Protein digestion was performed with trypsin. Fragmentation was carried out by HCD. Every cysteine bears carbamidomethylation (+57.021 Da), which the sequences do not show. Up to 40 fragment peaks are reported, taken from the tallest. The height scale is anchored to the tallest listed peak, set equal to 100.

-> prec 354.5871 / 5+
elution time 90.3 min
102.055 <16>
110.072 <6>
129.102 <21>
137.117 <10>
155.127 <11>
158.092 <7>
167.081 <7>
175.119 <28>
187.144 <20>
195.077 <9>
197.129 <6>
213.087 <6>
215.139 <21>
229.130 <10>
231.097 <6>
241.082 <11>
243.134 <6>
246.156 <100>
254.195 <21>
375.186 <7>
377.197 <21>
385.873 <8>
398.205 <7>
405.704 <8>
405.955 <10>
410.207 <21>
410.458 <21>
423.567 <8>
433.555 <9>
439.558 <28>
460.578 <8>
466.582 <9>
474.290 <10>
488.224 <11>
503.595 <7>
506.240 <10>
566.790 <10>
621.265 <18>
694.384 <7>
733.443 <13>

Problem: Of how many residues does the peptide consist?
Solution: It has 14 residues.

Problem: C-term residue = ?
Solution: R (arginine).

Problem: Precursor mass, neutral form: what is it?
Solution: The m/z less the proton mass (1.00728), all multiplied by 5, is 1767.899 Da.

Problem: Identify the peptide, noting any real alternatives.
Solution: LEEEIRHLKDEMAR
Probability correct: 99%
Also possible: none found

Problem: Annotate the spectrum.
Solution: 246.156 is y2; 175.119 is y1; 377.197 is y3; 215.139 is a2; 621.265 is y5; 102.055 is Imm-E; 488.224 is y4-H2O; 229.130 is y2-NH3; 506.240 is y4; 466.582 is y11^3+; 385.873 is y9^3+; 423.567 is y10^3+; 158.092 is y1-NH3; 375.186 is y6^2+; 110.072 is Imm-H; 243.134 is b2

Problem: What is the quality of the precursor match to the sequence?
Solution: The error is +3.0 ppm relative to the theoretical m/z of 354.5860.

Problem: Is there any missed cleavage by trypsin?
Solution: 2 (after R6 and K9).

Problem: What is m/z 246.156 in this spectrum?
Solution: The peak at m/z 246.156 belongs to y2, i.e. the last 2 residues (AR), charge 1+.

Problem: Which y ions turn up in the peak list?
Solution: y1, y2, y3, y4, y5, y6, y9, y10 and y11.